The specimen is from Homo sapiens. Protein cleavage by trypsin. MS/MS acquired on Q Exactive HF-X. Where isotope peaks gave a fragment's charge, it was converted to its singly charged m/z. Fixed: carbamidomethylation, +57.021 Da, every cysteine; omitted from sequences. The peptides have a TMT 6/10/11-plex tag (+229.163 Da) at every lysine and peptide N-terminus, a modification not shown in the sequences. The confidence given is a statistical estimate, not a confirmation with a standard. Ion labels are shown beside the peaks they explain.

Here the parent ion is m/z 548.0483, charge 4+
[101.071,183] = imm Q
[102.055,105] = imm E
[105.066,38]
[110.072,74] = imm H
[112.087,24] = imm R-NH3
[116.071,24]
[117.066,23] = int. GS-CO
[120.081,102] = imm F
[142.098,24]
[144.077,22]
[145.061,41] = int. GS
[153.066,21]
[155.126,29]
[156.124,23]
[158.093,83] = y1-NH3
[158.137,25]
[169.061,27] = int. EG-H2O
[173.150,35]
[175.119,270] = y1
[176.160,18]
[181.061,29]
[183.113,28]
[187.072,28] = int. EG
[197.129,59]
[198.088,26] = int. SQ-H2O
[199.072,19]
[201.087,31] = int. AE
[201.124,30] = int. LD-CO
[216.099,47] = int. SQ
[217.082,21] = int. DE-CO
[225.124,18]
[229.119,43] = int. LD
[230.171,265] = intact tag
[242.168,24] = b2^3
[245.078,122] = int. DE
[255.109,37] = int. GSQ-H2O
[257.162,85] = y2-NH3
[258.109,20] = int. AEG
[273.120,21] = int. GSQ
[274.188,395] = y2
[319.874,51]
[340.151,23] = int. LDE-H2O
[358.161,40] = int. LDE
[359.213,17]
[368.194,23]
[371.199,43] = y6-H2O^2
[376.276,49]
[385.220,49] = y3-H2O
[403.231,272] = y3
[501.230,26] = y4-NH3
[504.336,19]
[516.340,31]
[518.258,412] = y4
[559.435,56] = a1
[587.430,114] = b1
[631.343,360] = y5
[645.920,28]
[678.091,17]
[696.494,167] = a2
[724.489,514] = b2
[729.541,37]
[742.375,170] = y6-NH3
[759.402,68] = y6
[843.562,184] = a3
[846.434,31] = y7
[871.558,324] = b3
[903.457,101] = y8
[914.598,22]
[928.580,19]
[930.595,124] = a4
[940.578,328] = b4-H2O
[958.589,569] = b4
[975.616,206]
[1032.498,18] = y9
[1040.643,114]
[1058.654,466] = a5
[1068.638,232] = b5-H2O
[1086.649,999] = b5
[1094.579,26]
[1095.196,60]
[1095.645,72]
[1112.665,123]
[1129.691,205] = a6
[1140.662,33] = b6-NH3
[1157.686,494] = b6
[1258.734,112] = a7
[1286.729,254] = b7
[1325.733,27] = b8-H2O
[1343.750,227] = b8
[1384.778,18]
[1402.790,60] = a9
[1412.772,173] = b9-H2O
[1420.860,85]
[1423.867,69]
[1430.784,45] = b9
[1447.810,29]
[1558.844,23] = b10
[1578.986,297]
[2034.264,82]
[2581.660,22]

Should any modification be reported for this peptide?
No, there is none to report.

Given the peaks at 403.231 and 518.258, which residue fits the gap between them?
The distance between the peaks is 115.027, which fits the residue mass of aspartate (D), 115.027.

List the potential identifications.
KHFSQAEGSQLDEVR (secure, 99%)

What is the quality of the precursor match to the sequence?
The theoretical m/z is 548.0483, which gives an error of -0.1 ppm.

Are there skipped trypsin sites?
Missed sites: 1, after K1.